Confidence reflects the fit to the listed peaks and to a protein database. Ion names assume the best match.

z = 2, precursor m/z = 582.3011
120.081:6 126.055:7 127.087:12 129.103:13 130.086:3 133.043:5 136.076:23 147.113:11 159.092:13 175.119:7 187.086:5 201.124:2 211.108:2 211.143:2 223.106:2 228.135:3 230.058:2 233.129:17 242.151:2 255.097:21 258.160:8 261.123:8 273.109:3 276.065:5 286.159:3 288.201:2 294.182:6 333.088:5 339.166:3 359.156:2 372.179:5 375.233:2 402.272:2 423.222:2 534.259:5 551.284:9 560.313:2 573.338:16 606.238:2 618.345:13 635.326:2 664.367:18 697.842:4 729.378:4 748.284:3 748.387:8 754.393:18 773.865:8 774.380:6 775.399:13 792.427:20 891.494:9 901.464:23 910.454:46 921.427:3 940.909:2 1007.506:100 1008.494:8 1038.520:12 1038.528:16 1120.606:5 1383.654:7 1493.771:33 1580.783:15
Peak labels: 120.081 -> immonium F, 129.103 -> y(1)-H2O, 130.086 -> y(1)-NH3, 147.113 -> y(1), 255.097 -> b(2)-H2O, 273.109 -> b(2), 294.182 -> y(2), 372.179 -> b(3), 423.222 -> y(3), 534.259 -> y(4)-NH3, 551.284 -> y(4), 664.367 -> y(5), 775.399 -> y(6)-NH3, 792.427 -> y(6), 891.494 -> y(7)
Plausible peptides:
1) [+42.0106]-TEVQLQEFK (prob. 99%)
Modified residues: acetylation on the N-terminus | Chemical formula: C52H82N12O18 | Mass error: +0.6 ppm | Matched intensity: 22% | Bonds covered: 7 of 8 | Neutral mass: 1162.588 Da | Stretches of unproven order: T1-E2

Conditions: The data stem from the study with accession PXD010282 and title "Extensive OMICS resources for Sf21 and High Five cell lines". Species listed for the study: Spodoptera frugiperda and Trichoplusia ni. Sample conditions: strain: High Five; material: cells; extract: tryptic peptides, high pH reversed-phase prefractionated; method: MaxQuant Andromeda peak list, HCD FTMS. Protease: trypsin. Fragment m/z values are singly charged equivalents where a charge could be assigned, and as recorded otherwise.